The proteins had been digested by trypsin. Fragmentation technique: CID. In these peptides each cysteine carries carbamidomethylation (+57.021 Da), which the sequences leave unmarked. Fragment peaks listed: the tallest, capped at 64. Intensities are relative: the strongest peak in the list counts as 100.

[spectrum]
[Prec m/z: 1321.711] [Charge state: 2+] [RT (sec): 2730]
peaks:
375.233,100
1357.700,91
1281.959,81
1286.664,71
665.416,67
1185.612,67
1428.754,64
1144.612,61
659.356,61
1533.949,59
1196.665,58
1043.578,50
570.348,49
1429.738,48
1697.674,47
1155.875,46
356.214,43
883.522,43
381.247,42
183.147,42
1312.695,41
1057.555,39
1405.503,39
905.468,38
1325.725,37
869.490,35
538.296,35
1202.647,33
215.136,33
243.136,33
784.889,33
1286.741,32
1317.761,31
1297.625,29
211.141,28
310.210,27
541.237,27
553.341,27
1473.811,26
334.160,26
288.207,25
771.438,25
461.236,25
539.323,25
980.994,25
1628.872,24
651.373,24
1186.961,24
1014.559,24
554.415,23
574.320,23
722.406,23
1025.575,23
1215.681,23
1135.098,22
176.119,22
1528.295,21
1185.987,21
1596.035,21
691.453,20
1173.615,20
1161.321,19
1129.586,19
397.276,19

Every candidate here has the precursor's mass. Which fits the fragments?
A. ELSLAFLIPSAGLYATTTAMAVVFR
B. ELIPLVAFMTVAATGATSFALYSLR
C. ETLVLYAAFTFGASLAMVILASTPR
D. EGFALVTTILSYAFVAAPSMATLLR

The peptide is ELIPLVAFMTVAATGATSFALYSLR (B). Matches among the b and y ions: 2 for A, 17 for B, 0 for C and 1 for D.

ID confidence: 98%
Fragment ions: y3 375.23 | y13 1357.70 | y12 1286.66 | b6 665.42 | y11 1185.61 | y14 1428.75 | PLVAFM internal 659.36 | b11-H2O 1196.67 | b3 356.21 | b8 883.52 | PLVA internal 381.25 | IP-CO internal 183.15 | p-H2O^2 1312.70 | y9 1057.56 | y7 869.49 | y4 538.30 | a2 215.14 | b2 243.14 | IP internal 211.14 | PLV internal 310.21 | y2 288.21 | y19-NH3^2 980.99 | y16 1628.87 | y5 651.37 | b9 1014.56 | y6 722.41 | y22-H2O^2 1135.10